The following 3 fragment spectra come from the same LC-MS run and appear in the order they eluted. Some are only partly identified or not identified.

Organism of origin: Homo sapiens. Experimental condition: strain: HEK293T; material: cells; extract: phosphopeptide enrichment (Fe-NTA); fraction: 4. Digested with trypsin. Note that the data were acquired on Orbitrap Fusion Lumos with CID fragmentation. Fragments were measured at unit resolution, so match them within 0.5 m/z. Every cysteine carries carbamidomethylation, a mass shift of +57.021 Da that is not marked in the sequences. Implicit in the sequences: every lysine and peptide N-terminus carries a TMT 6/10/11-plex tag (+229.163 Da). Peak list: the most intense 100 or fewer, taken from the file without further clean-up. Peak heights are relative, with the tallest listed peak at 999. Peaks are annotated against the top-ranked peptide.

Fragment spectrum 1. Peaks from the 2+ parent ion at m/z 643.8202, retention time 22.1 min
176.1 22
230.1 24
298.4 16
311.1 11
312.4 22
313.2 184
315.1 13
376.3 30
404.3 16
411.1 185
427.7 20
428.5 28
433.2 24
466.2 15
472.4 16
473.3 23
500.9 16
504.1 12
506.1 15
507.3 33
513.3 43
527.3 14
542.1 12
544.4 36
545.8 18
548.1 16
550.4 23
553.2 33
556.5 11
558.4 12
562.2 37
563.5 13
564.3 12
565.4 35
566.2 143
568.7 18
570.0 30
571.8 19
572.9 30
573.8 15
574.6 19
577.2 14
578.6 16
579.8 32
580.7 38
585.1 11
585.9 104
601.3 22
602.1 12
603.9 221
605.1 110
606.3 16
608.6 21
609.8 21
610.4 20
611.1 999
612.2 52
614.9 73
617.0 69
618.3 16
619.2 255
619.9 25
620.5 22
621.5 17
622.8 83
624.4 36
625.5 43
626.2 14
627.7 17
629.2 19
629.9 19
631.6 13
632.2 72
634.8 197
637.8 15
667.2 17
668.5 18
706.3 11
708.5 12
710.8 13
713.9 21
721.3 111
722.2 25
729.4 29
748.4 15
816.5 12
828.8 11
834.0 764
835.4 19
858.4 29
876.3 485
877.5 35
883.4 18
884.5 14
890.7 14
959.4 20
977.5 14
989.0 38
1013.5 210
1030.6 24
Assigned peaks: -
Putative IDs: no reliable match

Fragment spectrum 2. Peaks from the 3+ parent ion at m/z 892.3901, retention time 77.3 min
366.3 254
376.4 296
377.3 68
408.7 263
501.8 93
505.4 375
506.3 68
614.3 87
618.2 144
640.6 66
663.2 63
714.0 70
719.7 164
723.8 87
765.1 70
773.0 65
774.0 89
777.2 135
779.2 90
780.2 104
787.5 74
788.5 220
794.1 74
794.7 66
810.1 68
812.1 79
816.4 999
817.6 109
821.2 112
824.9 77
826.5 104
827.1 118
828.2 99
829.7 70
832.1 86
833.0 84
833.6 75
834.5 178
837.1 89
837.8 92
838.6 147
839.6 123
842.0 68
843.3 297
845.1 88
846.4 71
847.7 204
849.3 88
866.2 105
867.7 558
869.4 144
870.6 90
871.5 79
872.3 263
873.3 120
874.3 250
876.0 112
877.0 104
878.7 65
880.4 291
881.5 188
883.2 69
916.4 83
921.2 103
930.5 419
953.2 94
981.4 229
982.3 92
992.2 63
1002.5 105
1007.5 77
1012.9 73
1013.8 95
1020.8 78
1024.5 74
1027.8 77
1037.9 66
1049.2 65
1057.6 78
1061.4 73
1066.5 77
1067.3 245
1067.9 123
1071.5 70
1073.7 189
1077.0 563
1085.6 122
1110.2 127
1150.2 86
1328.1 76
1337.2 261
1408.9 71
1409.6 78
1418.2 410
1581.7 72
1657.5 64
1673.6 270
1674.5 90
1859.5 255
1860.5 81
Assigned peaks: -
Putative IDs: no peptide assigned

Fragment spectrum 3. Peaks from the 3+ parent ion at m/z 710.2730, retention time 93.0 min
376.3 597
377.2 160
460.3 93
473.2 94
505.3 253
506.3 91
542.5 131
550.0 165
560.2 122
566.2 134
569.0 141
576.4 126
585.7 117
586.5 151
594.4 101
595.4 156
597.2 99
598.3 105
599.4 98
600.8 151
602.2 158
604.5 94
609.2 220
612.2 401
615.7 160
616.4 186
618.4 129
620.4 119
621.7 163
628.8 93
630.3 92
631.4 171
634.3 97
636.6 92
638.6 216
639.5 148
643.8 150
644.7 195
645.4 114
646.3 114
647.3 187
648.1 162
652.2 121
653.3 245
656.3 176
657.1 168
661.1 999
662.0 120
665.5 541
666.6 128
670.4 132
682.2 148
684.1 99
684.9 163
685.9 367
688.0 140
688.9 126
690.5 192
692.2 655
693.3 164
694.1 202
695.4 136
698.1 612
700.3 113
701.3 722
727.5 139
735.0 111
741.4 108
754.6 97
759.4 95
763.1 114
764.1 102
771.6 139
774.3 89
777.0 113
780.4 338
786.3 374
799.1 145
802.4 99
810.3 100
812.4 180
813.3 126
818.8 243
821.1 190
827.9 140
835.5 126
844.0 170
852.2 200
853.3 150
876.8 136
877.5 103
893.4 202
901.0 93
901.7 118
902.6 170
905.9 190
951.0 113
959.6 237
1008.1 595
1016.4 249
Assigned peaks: -
Putative IDs: unknown